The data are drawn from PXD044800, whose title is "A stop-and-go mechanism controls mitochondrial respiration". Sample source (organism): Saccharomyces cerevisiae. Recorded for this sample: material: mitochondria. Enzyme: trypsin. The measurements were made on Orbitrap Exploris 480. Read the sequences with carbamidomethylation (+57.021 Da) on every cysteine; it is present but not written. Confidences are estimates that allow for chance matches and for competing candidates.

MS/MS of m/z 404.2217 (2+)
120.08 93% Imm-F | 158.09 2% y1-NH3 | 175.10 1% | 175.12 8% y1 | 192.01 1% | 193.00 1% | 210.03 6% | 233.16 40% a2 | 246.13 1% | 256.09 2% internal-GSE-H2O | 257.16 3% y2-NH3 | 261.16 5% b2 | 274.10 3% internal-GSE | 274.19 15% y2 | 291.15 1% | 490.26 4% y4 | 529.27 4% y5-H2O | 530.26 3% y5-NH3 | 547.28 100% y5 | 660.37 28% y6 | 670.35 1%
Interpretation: FLGSEVR
Posterior probability: 99%
Alternatives: n/a
Formula: C36H58N10O11
Precursor error: +0.2 ppm
Explained intensity: 96%
Bonds covered: 5 of 6
From protein: Cytochrome b-c1 complex subunit 1, mitochondrial (COR1, P07256)
Neutral mass: 806.429 Da
Residues the ladder does not order: S4-E5